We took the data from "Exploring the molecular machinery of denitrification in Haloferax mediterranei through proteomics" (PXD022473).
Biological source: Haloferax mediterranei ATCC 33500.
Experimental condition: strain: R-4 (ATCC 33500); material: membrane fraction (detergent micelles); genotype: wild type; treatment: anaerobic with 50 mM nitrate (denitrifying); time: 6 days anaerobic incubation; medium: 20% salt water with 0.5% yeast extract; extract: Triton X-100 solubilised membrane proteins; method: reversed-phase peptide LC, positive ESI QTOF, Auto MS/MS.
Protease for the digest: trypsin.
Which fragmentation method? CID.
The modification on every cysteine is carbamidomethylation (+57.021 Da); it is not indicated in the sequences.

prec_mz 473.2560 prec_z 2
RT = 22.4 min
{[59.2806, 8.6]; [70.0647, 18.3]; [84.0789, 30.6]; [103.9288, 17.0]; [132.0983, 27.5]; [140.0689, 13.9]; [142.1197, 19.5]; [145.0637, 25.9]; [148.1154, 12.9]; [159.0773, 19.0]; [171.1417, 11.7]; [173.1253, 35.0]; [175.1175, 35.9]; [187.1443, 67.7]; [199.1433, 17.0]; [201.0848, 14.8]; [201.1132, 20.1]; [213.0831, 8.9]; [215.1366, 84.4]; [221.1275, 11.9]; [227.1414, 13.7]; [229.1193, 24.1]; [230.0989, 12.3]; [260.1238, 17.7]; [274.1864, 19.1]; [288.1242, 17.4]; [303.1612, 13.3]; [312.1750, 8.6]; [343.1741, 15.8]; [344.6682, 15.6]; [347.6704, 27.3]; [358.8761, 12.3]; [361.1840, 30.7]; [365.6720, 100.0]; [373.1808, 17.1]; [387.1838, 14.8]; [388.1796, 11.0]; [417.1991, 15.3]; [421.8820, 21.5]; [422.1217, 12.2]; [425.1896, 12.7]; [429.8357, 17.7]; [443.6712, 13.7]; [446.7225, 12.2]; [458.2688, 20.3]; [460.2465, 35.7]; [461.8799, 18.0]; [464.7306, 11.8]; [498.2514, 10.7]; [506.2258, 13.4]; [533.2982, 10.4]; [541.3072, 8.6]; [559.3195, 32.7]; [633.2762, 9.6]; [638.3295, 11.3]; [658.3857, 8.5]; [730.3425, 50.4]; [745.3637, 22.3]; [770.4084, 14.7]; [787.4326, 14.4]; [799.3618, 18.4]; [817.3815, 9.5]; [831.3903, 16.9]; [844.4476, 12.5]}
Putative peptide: TGEVVVGER
ID confidence: 99%
PTMs: none; Calculated monoisotopic mass: 944.4927 Da; Mass error: +5.0 ppm; Intensity explained: 21%; Protein's organism: Haloferax mediterranei; Neutral mass: 944.497 Da; Order not shown by the fragments: G7-E8
Annotation:
{[59.2806, 8.6] [none]; [70.0647, 18.3] [none]; [84.0789, 30.6] [none]; [103.9288, 17.0] [none]; [132.0983, 27.5] [none]; [140.0689, 13.9] [none]; [142.1197, 19.5] [none]; [145.0637, 25.9] [none]; [148.1154, 12.9] [none]; [159.0773, 19.0] [b(2)+]; [171.1417, 11.7] [none]; [173.1253, 35.0] [none]; [175.1175, 35.9] [y(1)+]; [187.1443, 67.7] [none]; [199.1433, 17.0] [none]; [201.0848, 14.8] [none]; [201.1132, 20.1] [none]; [213.0831, 8.9] [none]; [215.1366, 84.4] [none]; [221.1275, 11.9] [none]; [227.1414, 13.7] [none]; [229.1193, 24.1] [none]; [230.0989, 12.3] [none]; [260.1238, 17.7] [a(3)+]; [274.1864, 19.1] [none]; [288.1242, 17.4] [b(3)+]; [303.1612, 13.3] [none]; [312.1750, 8.6] [none]; [343.1741, 15.8] [y(3)-H2O+]; [344.6682, 15.6] [none]; [347.6704, 27.3] [none]; [358.8761, 12.3] [none]; [361.1840, 30.7] [y(3)+]; [365.6720, 100.0] [none]; [373.1808, 17.1] [none]; [387.1838, 14.8] [b(4)+]; [388.1796, 11.0] [none]; [417.1991, 15.3] [none]; [421.8820, 21.5] [none]; [422.1217, 12.2] [none]; [425.1896, 12.7] [none]; [429.8357, 17.7] [none]; [443.6712, 13.7] [none]; [446.7225, 12.2] [none]; [458.2688, 20.3] [none]; [460.2465, 35.7] [y(4)+]; [461.8799, 18.0] [none]; [464.7306, 11.8] [none]; [498.2514, 10.7] [none]; [506.2258, 13.4] [none]; [533.2982, 10.4] [none]; [541.3072, 8.6] [y(5)-H2O+]; [559.3195, 32.7] [y(5)+]; [633.2762, 9.6] [none]; [638.3295, 11.3] [none]; [658.3857, 8.5] [y(6)+]; [730.3425, 50.4] [none]; [745.3637, 22.3] [none]; [770.4084, 14.7] [y(7)-NH3+]; [787.4326, 14.4] [y(7)+]; [799.3618, 18.4] [none]; [817.3815, 9.5] [none]; [831.3903, 16.9] [none]; [844.4476, 12.5] [y(8)+]}